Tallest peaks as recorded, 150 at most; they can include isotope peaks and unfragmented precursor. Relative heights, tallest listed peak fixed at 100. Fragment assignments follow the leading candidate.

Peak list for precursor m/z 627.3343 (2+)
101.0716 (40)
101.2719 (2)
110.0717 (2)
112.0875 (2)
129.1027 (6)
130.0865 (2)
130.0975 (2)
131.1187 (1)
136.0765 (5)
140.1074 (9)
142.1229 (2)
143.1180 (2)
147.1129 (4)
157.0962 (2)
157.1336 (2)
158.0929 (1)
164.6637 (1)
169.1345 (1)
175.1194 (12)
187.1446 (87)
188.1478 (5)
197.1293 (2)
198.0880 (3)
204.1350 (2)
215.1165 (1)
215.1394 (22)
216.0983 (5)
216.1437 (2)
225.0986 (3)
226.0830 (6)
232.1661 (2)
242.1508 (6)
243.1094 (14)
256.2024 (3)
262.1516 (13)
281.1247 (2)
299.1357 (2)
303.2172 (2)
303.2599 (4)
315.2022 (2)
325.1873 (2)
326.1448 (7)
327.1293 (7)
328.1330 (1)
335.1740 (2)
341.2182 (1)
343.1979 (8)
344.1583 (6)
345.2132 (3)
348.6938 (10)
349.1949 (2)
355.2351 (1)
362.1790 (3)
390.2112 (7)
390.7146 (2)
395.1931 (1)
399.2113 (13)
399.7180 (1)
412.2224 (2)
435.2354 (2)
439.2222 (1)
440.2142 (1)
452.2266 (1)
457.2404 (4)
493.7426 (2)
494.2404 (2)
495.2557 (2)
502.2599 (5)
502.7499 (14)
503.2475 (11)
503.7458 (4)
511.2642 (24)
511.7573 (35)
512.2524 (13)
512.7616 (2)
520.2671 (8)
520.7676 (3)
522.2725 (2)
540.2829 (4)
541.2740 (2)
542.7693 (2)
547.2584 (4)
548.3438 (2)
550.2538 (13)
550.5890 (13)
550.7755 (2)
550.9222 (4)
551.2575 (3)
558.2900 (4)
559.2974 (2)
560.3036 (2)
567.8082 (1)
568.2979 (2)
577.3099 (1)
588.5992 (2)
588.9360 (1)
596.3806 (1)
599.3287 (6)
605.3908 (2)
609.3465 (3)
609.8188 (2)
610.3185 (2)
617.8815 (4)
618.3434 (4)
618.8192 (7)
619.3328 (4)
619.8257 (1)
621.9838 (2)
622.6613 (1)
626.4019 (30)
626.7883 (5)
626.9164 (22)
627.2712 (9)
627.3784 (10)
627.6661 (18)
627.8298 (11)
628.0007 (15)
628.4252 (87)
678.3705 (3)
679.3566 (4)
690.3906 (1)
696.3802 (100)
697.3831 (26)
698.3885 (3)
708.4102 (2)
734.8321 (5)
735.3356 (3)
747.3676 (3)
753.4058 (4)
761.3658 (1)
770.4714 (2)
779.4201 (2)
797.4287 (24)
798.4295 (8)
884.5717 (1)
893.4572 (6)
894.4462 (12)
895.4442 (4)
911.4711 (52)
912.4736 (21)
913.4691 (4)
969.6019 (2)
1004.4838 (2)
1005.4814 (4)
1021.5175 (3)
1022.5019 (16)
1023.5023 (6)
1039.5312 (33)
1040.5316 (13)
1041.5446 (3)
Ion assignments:
| m/z | ion |
|---|---|
| 175.1194 | y1 |
| 262.1516 | y2 |
| 399.2113 | y3 |
| 599.3287 | y5 |
| 696.3802 | y6 |
| 348.6938 | y6^2 |
| 797.4287 | y7 |
| 911.4711 | y8 |
| 1039.5312 | y9 |
| 520.2671 | y9^2 |
| 215.1394 | b2 |
| 343.1979 | b3 |
| 457.2404 | b4 |
| 558.2900 | b5 |
| 540.2829 | b10^2 |
| 158.0929 | y1-NH3 |
| 678.3705 | y6-H2O |
| 679.3566 | y6-NH3 |
| 779.4201 | y7-H2O |
| 390.2112 | y7-H2O^2 |
| 893.4572 | y8-H2O |
| 894.4462 | y8-NH3 |
| 1021.5175 | y9-H2O |
| 1022.5019 | y9-NH3 |
| 511.2642 | y9-H2O^2 |
| 511.7573 | y9-NH3^2 |
| 567.8082 | y10-H2O^2 |
| 568.2979 | y10-NH3^2 |
| 197.1293 | b2-H2O |
| 325.1873 | b3-H2O |
| 440.2142 | b4-NH3 |
| 187.1446 | a2 |
| 315.2022 | a3 |
| 618.8192 | p-NH3^2 |
| 198.0880 | int. NT-H2O |
| 215.1165 | int. QN-CO |
| 216.0983 | int. NT |
| 225.0986 | int. HS |
| 242.1508 | int. LQ |
| 243.1094 | int. QN |
| 326.1448 | int. QNT-H2O |
| 344.1583 | int. QNT |
| 435.2354 | int. PSLH |
| 522.2725 | int. PSLHS |
| 101.0716 | immonium Q |
| 110.0717 | immonium H |
| 112.0875 | immonium R-NH3 |
| 188.1478 | a2 13C |
| 216.1437 | b2 13C |
| 349.1949 | y6^2 13C |
| 390.7146 | y7-H2O^2 13C |
| 520.7676 | y9^2 13C |
| 559.2974 | b5 13C |
| 697.3831 | y6 13C |
| 698.3885 | y6 13C2 |
| 798.4295 | y7 13C |
| 895.4442 | y8-NH3 13C |
| 912.4736 | y8 13C |
| 913.4691 | y8 13C2 |
| 1023.5023 | y9-NH3 13C |
| 1040.5316 | y9 13C |
Proposed sequence: TLQNTPSLHSR
How sure: very high, 99%
Modifications: none; Mass error: +1.3 ppm; Bond coverage: 8 of 10; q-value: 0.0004; From protein: Peroxisomal membrane protein PEX16 (PEX16, Q9Y5Y5); Neutral mass: 1252.654 Da; Stretches of unproven order: T1-L2, S7-L8

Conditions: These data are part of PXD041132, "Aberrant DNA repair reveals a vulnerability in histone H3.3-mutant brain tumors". Taxonomy: Homo sapiens. Recorded for this sample: strain: U2OS; material: cells (histone gel bands from total extract). Peptides were generated by digestion with trypsin. Instrument: Q Exactive HF (fragmentation by HCD).